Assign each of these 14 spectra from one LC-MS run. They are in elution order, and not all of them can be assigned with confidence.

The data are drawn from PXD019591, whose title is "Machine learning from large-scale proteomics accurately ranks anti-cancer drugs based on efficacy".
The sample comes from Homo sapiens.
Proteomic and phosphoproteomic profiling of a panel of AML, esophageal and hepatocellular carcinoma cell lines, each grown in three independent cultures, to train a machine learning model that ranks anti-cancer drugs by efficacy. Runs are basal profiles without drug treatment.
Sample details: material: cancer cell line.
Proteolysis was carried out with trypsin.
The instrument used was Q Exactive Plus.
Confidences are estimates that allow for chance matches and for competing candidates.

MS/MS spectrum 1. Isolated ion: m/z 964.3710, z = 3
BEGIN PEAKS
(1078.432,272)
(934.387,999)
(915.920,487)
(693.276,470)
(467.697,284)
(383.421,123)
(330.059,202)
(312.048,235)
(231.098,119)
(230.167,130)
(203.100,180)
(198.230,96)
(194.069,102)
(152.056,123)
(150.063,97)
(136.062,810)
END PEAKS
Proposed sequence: TESGC(+57.02)DAEGRAS(+79.97)PAEGSAGSPGSPTC(+57.02)C(+57.02)R
Certainty: about even
Also possible: TES(+79.97)GC(+57.02)DAEGRASPAEGSAGSPGSPTC(+57.02)C(+57.02)R (less likely); TESGC(+57.02)DAEGRASPAEGS(+79.97)AGSPGSPTC(+57.02)C(+57.02)R (less likely)
Same sequence; the site is what is uncertain.
Measured neutral mass: 2890.091 Da
Ion assignments (best match):
693.276 → y5
934.387 → y8
467.697 → y8^2+
1078.432 → y10
231.098 → b2
203.100 → a2

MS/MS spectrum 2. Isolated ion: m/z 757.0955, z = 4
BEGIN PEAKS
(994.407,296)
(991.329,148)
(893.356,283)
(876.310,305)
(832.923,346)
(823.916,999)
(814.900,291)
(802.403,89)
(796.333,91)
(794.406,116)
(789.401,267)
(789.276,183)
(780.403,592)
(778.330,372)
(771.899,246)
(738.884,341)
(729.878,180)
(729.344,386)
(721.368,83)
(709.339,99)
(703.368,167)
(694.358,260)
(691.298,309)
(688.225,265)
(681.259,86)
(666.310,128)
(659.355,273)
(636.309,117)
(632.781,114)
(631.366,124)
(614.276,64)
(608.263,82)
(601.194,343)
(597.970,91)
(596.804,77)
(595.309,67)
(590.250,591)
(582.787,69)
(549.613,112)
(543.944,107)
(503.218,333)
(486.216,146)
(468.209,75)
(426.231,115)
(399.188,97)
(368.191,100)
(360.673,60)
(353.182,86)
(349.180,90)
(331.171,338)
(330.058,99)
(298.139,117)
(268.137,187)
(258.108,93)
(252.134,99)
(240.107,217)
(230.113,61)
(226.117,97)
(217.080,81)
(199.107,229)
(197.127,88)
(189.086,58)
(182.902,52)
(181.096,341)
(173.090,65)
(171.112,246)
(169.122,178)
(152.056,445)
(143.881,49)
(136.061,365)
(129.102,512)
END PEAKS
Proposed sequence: QEKPAEKPAETPVATSPTATDSTSGDSS(+79.97)R
Certainty: about even
Also possible: QEKPAEKPAETPVATSPTATDSTSGDS(+79.97)SR (less likely)
Same sequence; the site is what is uncertain.
From protein: UV excision repair protein RAD23 homolog B (RAD23B, P54727); Protein's organism: Homo sapiens; Measured neutral mass: 3024.353 Da
Ion assignments (best match):
601.194 → y5
688.225 → y6
789.276 → y7
876.310 → y8
991.329 → y9
681.259 → y13^2+
258.108 → b2
703.368 → b13^2+
738.884 → b14^2+
789.401 → b15^2+
832.923 → b16^2+
331.171 → y3-H3PO4
503.218 → y5-H3PO4
590.250 → y6-H3PO4
691.298 → y7-H3PO4
778.330 → y8-H3PO4
893.356 → y9-H3PO4
994.407 → y10-H3PO4
368.191 → b3-H2O
666.310 → b6-NH3
794.406 → b7-NH3
694.358 → b13-H2O^2+
729.878 → b14-H2O^2+
780.403 → b15-H2O^2+
823.916 → b16-H2O^2+
230.113 → a2
171.112 → VA internal
173.090 → AT internal
181.096 → TP-H2O internal
189.086 → TS internal
197.127 → PV internal
199.107 → TP internal
217.080 → TD internal
298.139 → PAE internal
399.188 → PAET internal
426.231 → EKPA internal
486.216 → PTATD internal
595.309 → PAETPV internal

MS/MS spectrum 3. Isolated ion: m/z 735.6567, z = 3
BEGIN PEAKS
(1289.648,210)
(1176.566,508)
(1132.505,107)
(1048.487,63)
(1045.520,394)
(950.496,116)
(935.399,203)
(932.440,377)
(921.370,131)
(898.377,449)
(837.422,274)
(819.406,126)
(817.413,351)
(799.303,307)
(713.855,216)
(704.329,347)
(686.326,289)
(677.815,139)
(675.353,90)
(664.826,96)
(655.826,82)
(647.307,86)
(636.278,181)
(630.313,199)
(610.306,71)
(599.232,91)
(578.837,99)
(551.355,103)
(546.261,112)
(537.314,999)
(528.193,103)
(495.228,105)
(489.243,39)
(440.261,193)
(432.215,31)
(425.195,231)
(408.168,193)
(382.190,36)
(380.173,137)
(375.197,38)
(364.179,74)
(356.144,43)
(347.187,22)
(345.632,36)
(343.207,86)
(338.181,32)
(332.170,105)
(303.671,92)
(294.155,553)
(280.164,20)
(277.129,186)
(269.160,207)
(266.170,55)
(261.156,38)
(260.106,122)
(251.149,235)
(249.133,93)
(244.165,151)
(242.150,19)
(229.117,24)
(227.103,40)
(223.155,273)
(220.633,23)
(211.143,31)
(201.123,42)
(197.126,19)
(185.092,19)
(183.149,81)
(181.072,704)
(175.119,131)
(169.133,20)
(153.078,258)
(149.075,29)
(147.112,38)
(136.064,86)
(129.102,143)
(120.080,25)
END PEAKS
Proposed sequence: APEEGDAEVMQLGSSS(+79.97)PPPAR
Certainty: highly likely
Also possible: APEEGDAEVMQLGSS(+79.97)SPPPAR (less likely)
Same sequence; the site is what is uncertain.
From protein: PWWP domain-containing protein 2B (PWWP2B, Q6NUJ5); Protein's organism: Homo sapiens; Measured neutral mass: 2203.948 Da
Ion assignments (best match):
175.119 → y1
343.207 → y3
440.261 → y4
220.633 → y4^2+
537.314 → y5
269.160 → y5^2+
935.399 → y9
1048.487 → y10
599.232 → b6
799.303 → b8
898.377 → b9
303.671 → y6-H3PO4^2+
347.187 → y7-H3PO4^2+
837.422 → y9-H3PO4
950.496 → y10-H3PO4
356.144 → PEE internal
528.193 → PEEGD internal

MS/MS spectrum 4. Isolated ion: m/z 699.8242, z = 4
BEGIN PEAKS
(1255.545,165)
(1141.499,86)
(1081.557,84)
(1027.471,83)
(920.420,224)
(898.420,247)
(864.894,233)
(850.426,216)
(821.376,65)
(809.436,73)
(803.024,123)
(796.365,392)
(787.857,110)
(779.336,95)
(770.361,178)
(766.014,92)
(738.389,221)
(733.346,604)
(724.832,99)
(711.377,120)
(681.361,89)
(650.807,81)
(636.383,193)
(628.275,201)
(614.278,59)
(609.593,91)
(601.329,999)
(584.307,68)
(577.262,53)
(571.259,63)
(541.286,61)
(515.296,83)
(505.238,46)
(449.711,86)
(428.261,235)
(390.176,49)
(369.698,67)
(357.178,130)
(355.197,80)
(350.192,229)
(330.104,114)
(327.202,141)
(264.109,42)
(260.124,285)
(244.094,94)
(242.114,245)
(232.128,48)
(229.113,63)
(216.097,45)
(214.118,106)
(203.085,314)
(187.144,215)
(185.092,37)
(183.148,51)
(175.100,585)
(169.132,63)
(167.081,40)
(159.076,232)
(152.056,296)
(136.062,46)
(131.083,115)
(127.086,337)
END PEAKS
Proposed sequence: TGTLQDLIQHGS(+79.97)PINNEC(+57.02)HPSLER
Certainty: almost certain
From protein: Protein TASOR 2 (TASOR2, Q5VWN6); Protein's organism: Homo sapiens; Measured neutral mass: 2795.268 Da
Ion assignments:
601.329 → y5
738.389 → y6
369.698 → y6^2+
898.420 → y7
449.711 → y7^2+
1027.471 → y8
1141.499 → y9
571.259 → y9^2+
1255.545 → y10
628.275 → y10^2+
733.346 → y12^2+
609.593 → y15^3+
766.014 → y19^3+
159.076 → b2
260.124 → b3
584.307 → y5-NH3
724.832 → y12-NH3^2+
796.365 → y14-H3PO4^2+
864.894 → y15-H3PO4^2+
242.114 → b3-H2O
355.197 → b4-H2O
131.083 → a2
232.128 → a3
167.081 → PS-H2O internal
185.092 → PS internal
216.097 → QD-CO internal
244.094 → QD internal
357.178 → LQD internal

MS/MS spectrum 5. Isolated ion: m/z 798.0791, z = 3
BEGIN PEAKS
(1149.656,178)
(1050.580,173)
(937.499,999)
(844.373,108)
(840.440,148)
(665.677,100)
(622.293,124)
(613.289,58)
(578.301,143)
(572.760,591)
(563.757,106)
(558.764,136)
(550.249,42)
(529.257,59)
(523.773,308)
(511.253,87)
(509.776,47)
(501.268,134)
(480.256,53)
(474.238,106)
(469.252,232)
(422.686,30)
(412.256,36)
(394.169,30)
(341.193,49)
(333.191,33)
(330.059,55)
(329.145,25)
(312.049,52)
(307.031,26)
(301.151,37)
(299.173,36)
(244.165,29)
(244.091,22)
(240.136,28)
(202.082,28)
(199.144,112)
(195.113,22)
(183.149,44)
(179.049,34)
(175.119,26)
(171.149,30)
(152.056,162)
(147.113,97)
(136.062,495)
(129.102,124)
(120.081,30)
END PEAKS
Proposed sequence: SPRPAS(+79.97)PASNVVVLPSGSTVYVK
Certainty: highly likely
From protein: BRCA2-interacting transcriptional repressor EMSY (EMSY, Q7Z589); Protein's organism: Homo sapiens; Measured neutral mass: 2391.215 Da
Ion assignments:
147.113 → y1
840.440 → y8
937.499 → y9
469.252 → y9^2+
1050.580 → y10
1149.656 → y11
341.193 → b3
844.373 → b8
422.686 → b8^2+
572.760 → b11^2+
622.293 → b12^2+
129.102 → y1-H2O
578.301 → b6-H3PO4
474.238 → b10-H3PO4^2+
523.773 → b11-H3PO4^2+
563.757 → b11-H2O^2+
613.289 → b12-H2O^2+
171.149 → VV-CO internal
199.144 → VV internal
202.082 → SN internal
301.151 → SNV internal
329.145 → PSGS internal
412.256 → NVVV internal
529.257 → PSGSTV internal

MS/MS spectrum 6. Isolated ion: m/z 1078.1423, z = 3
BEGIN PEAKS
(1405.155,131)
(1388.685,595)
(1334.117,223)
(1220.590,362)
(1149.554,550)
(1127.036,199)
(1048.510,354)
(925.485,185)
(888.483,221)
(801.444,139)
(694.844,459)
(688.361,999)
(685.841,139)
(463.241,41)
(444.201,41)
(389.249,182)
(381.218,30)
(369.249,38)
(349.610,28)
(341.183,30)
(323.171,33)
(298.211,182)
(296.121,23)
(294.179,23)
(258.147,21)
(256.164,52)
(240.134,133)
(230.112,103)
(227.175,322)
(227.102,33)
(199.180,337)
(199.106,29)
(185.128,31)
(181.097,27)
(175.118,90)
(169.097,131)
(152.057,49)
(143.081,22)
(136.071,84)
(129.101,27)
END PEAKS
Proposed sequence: LLAASGSNS(+79.97)PTRSES(+79.97)PEPAATC(+57.02)SLPSDLTR
Certainty: less likely
Also possible: LLAAS(+79.97)GSNSPTRSES(+79.97)PEPAATC(+57.02)SLPSDLTR (less likely); LLAASGS(+79.97)NSPTRSES(+79.97)PEPAATC(+57.02)SLPSDLTR (less likely); LLAASGSNSPTRS(+79.97)ES(+79.97)PEPAATC(+57.02)SLPSDLTR (less likely)
Same sequence; the site is what is uncertain.
Measured neutral mass: 3231.405 Da
Ion assignments (best match):
175.118 → y1
389.249 → y3
688.361 → y6
801.444 → y7
888.483 → y8
1048.510 → y9
1149.554 → y10
1220.590 → y11
1388.685 → y13
694.844 → y13^2+
227.175 → b2
298.211 → b3
369.249 → b4
685.841 → y13-H2O^2+
199.180 → a2
143.081 → AA internal
169.097 → PA internal
181.097 → PT-H2O internal
185.128 → LA internal
199.106 → PT internal
227.102 → PE internal
230.112 → AAS internal
240.134 → PAA internal
256.164 → LAA internal
341.183 → PAAT internal

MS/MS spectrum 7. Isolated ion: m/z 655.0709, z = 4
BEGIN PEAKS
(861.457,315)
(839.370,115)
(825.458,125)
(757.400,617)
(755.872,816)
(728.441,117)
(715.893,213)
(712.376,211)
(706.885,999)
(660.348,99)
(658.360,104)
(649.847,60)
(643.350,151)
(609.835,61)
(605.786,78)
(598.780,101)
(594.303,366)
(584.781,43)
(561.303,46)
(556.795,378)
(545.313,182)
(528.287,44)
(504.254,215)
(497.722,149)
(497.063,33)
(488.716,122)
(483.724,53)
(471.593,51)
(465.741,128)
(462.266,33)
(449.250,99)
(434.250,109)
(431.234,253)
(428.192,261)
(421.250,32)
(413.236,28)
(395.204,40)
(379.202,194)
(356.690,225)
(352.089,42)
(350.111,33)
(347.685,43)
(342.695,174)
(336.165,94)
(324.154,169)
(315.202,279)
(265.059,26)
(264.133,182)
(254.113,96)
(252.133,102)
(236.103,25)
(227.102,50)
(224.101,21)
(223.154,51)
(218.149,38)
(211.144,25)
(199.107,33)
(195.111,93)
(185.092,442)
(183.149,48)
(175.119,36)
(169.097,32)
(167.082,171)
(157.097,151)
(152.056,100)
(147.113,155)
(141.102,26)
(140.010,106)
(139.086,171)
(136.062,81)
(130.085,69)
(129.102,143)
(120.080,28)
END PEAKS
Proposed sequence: SPS(+79.97)PPLPTHIPPEPPRT(+79.97)PPFPAK
Certainty: about even
Also possible: S(+79.97)PSPPLPTHIPPEPPRT(+79.97)PPFPAK (about even)
Same sequence; the site is what is uncertain.
From protein: Phosphatase and actin regulator 4 (PHACTR4, Q8IZ21); Protein's organism: Homo sapiens; Measured neutral mass: 2616.254 Da
Ion assignments (best match):
147.113 → y1
218.149 → y2
315.202 → y3
462.266 → y4
594.303 → y10^2+
755.872 → y13^2+
504.254 → y13^3+
185.092 → b2
352.089 → b3
497.722 → b9^2+
129.102 → y1-H2O
130.085 → y1-NH3
545.313 → y10-H3PO4^2+
609.835 → y11-H3PO4^2+
706.885 → y13-H3PO4^2+
167.082 → b2-H2O
254.113 → b3-H3PO4
561.303 → b6-H3PO4
658.360 → b7-H3PO4
839.370 → b8-H2O
488.716 → b9-H2O^2+
157.097 → a2
141.102 → PA-CO internal
169.097 → PA internal
183.149 → PL-CO internal
195.111 → PP internal
199.107 → PT internal
211.144 → PL internal
227.102 → PE internal
265.059 → PS(+79.97) internal
324.154 → PPE internal
336.165 → PTH internal
449.250 → LPTH internal
643.350 → PPLPTH internal
120.080 → Imm-F

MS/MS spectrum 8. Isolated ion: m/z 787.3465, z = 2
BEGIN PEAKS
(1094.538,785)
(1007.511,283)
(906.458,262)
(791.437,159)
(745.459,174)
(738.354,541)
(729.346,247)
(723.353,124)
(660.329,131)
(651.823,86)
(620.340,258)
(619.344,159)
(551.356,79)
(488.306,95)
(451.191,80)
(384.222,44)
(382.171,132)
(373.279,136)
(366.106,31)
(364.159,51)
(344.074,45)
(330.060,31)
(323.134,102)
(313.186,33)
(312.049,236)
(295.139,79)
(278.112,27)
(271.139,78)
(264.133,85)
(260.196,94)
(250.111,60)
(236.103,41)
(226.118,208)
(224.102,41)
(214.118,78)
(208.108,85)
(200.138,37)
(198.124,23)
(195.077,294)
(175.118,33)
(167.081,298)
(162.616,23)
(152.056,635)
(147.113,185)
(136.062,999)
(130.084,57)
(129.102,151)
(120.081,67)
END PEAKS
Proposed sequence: SS(+79.97)PQSTDTAMDLLK
Certainty: highly likely
Also possible: S(+79.97)SPQSTDTAMDLLK (less likely)
Same sequence; the site is what is uncertain.
From protein: HMG domain-containing protein 4 (HMGXB4, Q9UGU5); Protein's organism: Homo sapiens; Measured neutral mass: 1572.678 Da
Ion assignments (best match):
147.113 → y1
260.196 → y2
373.279 → y3
488.306 → y4
619.344 → y5
791.437 → y7
906.458 → y8
1007.511 → y9
1094.538 → y10
660.329 → y12^2+
129.102 → y1-H2O
130.084 → y1-NH3
651.823 → y12-NH3^2+
382.171 → b4-H3PO4
738.354 → precursor-H3PO4^2+

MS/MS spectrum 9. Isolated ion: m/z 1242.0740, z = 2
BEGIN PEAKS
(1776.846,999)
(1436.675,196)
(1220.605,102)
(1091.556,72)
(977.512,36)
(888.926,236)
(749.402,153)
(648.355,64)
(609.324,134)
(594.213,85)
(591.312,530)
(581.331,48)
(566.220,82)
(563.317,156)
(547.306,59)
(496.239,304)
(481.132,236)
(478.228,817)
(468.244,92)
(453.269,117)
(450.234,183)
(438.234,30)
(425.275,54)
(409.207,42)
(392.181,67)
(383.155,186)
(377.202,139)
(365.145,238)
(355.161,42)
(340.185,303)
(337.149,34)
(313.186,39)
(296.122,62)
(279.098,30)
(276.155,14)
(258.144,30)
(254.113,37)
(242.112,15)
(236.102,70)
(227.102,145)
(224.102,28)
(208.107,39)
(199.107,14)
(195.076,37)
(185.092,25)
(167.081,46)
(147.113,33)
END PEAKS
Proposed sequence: SS(+79.97)PELLPSGVTDENEVTTAVTEK
Certainty: more likely than not
Also possible: S(+79.97)SPELLPSGVTDENEVTTAVTEK (less likely)
Same sequence; the site is what is uncertain.
From protein: Epidermal growth factor receptor substrate 15 (EPS15, P42566); Protein's organism: Homo sapiens; Measured neutral mass: 2482.133 Da
Ion assignments (best match):
147.113 → y1
276.155 → y2
377.202 → y3
547.306 → y5
648.355 → y6
749.402 → y7
977.512 → y9
1091.556 → y10
1220.605 → y11
1436.675 → y13
1776.846 → y17
888.926 → y17^2+
481.132 → b4
594.213 → b5
258.144 → y2-H2O
254.113 → b3-H3PO4
383.155 → b4-H3PO4
496.239 → b5-H3PO4
609.324 → b6-H3PO4
566.220 → a5
167.081 → PS-H2O internal
185.092 → PS internal
199.107 → PE-CO internal
224.102 → PSG-H2O internal
227.102 → PE internal
242.112 → PSG internal
340.185 → PEL internal
453.269 → PELL internal

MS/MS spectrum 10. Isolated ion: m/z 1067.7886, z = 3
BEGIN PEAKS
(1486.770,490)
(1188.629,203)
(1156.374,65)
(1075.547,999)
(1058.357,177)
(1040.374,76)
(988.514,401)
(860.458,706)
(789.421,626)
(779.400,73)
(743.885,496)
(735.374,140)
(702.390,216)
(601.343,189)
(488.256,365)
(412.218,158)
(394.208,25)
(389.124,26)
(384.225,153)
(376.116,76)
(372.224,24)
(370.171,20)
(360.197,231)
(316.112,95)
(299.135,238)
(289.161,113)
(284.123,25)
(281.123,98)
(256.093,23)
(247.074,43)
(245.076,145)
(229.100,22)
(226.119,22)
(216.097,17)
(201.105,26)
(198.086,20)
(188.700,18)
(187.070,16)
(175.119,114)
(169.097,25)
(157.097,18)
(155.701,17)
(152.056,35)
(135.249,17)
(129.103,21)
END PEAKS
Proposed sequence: SGEDES(+79.97)QEDVLMDEAPSNLSQASTLQANR
Certainty: highly likely
Also possible: S(+79.97)GEDESQEDVLMDEAPSNLSQASTLQANR (less likely)
Same sequence; the site is what is uncertain.
From protein: E3 ubiquitin-protein ligase HUWE1 (HUWE1, Q7Z6Z7); Protein's organism: Homo sapiens; Measured neutral mass: 3200.344 Da
Ion assignments (best match):
175.119 → y1
289.161 → y2
360.197 → y3
488.256 → y4
601.343 → y5
702.390 → y6
789.421 → y7
860.458 → y8
988.514 → y9
1075.547 → y10
1188.629 → y11
1486.770 → y14
743.885 → y14^2+
779.400 → y15^2+
389.124 → b4
1156.374 → b10
735.374 → y14-NH3^2+
256.093 → b3-H2O
169.097 → AP internal
187.070 → GE internal
198.086 → SQ-H2O internal
216.097 → SQ internal
245.076 → ED internal
247.074 → MD internal
281.123 → PSN-H2O internal
299.135 → PSN internal
316.112 → DEA internal
370.171 → APSN internal
376.116 → MDE internal
412.218 → PSNL internal

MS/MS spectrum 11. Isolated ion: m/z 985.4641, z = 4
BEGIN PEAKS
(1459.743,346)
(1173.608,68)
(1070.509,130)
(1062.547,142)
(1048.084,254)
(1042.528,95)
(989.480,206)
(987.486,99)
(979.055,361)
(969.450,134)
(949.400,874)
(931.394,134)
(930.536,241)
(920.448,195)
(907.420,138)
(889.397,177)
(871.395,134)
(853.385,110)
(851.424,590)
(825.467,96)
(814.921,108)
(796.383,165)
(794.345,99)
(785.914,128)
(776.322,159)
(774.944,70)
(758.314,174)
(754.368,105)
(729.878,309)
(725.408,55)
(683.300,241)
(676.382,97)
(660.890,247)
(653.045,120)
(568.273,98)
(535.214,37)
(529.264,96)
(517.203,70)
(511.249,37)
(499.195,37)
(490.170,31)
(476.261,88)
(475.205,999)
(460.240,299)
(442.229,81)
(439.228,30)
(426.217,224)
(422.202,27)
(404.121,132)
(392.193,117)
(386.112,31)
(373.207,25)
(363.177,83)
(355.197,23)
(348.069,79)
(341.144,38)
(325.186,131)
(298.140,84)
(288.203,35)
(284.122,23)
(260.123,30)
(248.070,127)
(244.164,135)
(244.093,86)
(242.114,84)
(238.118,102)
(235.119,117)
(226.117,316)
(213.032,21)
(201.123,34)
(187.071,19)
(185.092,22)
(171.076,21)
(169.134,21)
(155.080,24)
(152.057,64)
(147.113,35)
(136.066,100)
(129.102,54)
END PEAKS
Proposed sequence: SC(+57.02)SSISTALPQVNEDLVSLPHQLPEASEPPQS(+79.97)PSEK
Certainty: highly likely
From protein: Ubiquitin carboxyl-terminal hydrolase 36 (USP36, Q9P275); Protein's organism: Homo sapiens; Measured neutral mass: 3937.827 Da
Ion assignments:
147.113 → y1
460.240 → y4
949.400 → y8
475.205 → y8^2+
248.070 → b2
535.214 → b5
907.420 → b9
129.102 → y1-H2O
442.229 → y4-H2O
529.264 → y5-H3PO4
754.368 → y7-H3PO4
851.424 → y8-H3PO4
931.394 → y8-H2O
426.217 → y8-H3PO4^2+
920.448 → y17-H3PO4^2+
404.121 → b4-H2O
517.203 → b5-H2O
776.322 → b8-H2O
185.092 → PS internal
201.123 → SI internal
226.117 → PQ internal
235.119 → PH internal
242.114 → STA-H2O internal
244.093 → NE internal
260.123 → STA internal
298.140 → PEA internal
325.186 → PQV internal
363.177 → PHQ internal
373.207 → ISTA internal
439.228 → PQVN internal
476.261 → LPHQ internal
490.170 → PPQS(+79.97) internal
568.273 → PQVNE internal
683.300 → PQVNED internal

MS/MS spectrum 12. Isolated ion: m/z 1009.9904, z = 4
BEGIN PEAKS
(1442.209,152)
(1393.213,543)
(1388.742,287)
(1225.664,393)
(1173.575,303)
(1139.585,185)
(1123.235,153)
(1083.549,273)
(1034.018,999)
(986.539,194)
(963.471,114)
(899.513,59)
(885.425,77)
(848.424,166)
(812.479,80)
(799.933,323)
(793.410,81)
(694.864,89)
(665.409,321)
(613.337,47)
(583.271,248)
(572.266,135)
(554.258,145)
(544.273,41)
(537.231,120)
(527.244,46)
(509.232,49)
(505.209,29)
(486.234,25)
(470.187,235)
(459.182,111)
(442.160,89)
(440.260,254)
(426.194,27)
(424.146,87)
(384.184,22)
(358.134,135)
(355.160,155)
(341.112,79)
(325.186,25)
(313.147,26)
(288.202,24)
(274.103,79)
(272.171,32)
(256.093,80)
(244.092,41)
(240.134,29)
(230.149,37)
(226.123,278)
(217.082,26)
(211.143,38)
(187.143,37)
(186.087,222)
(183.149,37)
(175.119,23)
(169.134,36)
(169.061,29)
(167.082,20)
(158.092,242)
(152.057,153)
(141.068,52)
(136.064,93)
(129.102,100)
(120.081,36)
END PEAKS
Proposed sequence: NAGDTLPQEDLPLTKPEMFENPLYGS(+79.97)LSSFPKPAPR
Certainty: highly likely
From protein: Phosphatidylinositol 3,4,5-trisphosphate 5-phosphatase 1 (INPP5D, Q92835); Protein's organism: Homo sapiens; Measured neutral mass: 4035.932 Da
Ion assignments:
175.119 → y1
272.171 → y2
440.260 → y4
665.409 → y6
812.479 → y7
899.513 → y8
986.539 → y9
1442.209 → y25^2+
186.087 → b2
358.134 → b4
459.182 → b5
572.266 → b6
1225.664 → y12-H3PO4
613.337 → y12-H3PO4^2+
694.864 → y13-H3PO4^2+
799.933 → y15-H3PO4^2+
1173.575 → y21-H3PO4^2+
1393.213 → y25-H3PO4^2+
169.061 → b2-NH3
341.112 → b4-NH3
442.160 → b5-NH3
554.258 → b6-H2O
158.092 → a2
544.273 → a6
183.149 → LP-CO internal
211.143 → LP internal
217.082 → DT internal
230.149 → TK internal
244.092 → EN internal
256.093 → GDT-H2O internal
274.103 → GDT internal
325.186 → NPL internal
355.160 → PQE internal
470.187 → PQED internal
486.234 → KPEM internal
505.209 → PEMF internal
583.271 → PQEDL internal
120.081 → Imm-F

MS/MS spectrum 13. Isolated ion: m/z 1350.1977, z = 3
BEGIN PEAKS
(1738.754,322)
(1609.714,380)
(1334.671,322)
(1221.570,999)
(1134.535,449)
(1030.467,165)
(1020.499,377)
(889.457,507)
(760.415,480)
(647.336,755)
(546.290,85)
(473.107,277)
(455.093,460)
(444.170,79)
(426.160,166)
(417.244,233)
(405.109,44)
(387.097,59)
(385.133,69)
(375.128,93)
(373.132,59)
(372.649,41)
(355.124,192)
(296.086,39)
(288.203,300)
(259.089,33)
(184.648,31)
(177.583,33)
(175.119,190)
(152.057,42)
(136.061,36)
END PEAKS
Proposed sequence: EDQALSKEEEMET(+79.97)ES(+79.97)DAEVEC(+57.02)DLSNMEITEELR
Certainty: more likely than not
Also possible: EDQALS(+79.97)KEEEMETES(+79.97)DAEVEC(+57.02)DLSNMEITEELR (less likely); EDQALS(+79.97)KEEEMET(+79.97)ESDAEVEC(+57.02)DLSNMEITEELR (less likely)
Same sequence; the site is what is uncertain.
From protein: Gem-associated protein 8 (GEMIN8, Q9NWZ8); Protein's organism: Homo sapiens; Measured neutral mass: 4047.571 Da
Ion assignments (best match):
175.119 → y1
288.203 → y2
417.244 → y3
546.290 → y4
647.336 → y5
760.415 → y6
889.457 → y7
1020.499 → y8
1134.535 → y9
1221.570 → y10
1334.671 → y11
1609.714 → y13
1738.754 → y14
373.132 → b3
444.170 → b4
1030.467 → b9
355.124 → b3-H2O
426.160 → b4-H2O
387.097 → EC(+57.02)D-H2O internal
405.109 → EC(+57.02)D internal

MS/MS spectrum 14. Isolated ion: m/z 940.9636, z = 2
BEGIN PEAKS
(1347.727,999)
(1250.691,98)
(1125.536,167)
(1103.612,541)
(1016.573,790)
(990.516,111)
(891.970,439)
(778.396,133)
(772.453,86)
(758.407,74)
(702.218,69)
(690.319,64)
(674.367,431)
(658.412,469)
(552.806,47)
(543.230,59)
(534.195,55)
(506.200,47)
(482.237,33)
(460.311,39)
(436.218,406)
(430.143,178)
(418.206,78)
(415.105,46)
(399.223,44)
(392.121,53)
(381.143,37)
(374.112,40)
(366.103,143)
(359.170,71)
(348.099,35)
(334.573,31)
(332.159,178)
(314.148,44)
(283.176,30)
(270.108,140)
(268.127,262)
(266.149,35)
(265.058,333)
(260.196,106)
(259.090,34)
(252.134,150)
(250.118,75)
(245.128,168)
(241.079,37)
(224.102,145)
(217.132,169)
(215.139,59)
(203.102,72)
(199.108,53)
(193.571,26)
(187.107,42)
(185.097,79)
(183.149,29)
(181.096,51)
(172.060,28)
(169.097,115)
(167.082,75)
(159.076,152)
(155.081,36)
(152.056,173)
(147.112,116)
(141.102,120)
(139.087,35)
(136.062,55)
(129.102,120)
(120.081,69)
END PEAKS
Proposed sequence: S(+79.97)PTPAPFSPFNPTSLIK
Certainty: almost certain
From protein: ETS-related transcription factor Elf-4 (ELF4, Q99607); Protein's organism: Homo sapiens; Measured neutral mass: 1879.913 Da
Ion assignments:
147.112 → y1
260.196 → y2
460.311 → y4
658.412 → y6
772.453 → y7
1016.573 → y9
1103.612 → y10
1347.727 → y12
674.367 → y12^2+
758.407 → y14^2+
265.058 → b2
366.103 → b3
534.195 → b5
129.102 → y1-H2O
167.082 → b2-H3PO4
268.127 → b3-H3PO4
436.218 → b5-H3PO4
1125.536 → b11-H3PO4
506.200 → a5
891.970 → precursor-H3PO4^2+
141.102 → PA-CO internal
169.097 → PA internal
181.096 → PT-H2O internal
199.108 → PT internal
217.132 → PF-CO internal
245.128 → PF internal
266.149 → PAP internal
314.148 → PFS-H2O internal
332.159 → PFS internal
359.170 → PFN internal
399.223 → PTSL internal
690.319 → PFSPFN internal
120.081 → Imm-F